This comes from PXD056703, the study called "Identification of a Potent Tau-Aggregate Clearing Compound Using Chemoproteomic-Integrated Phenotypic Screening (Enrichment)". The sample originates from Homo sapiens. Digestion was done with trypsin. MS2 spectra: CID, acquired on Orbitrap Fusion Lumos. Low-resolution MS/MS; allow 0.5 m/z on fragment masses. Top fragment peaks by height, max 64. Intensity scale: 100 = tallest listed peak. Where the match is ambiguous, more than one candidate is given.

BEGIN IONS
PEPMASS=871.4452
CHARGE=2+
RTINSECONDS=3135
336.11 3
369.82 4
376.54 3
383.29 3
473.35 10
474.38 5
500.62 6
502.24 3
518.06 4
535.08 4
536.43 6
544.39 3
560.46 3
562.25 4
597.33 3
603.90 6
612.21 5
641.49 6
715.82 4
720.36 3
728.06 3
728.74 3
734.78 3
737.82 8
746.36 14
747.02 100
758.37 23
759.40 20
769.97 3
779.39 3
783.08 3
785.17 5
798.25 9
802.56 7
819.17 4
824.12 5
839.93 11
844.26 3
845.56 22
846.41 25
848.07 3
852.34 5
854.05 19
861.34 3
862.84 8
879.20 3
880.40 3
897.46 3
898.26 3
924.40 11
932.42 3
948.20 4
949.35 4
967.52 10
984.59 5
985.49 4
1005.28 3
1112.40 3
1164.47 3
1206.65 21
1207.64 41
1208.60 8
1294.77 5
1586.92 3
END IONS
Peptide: YSPTSPTYSPTSPK[TMT6plex], 0.99
Modifications: a TMT 6/10/11-plex tag on K14
Formula: C76[13C]4H121N16[15N]O26
Calculated mass: 1740.8773 Da
Error: -0.8 ppm
Backbone bonds with an ion: 6 of 13
From protein: DNA-directed RNA polymerase II subunit RPB1 (POLR2A, P24928)
Species: Homo sapiens
Neutral mass: 1740.876 Da
Assigned peaks: 758.37 is y(5); 845.56 is y(6); 1206.65 is y(9); 746.36 is y(12)(2+); 473.35 is y(2); 603.90 is y(9)(2+); 984.59 is b(9); 560.46 is y(3); 897.46 is b(8); 1164.47 is b(11)-H2O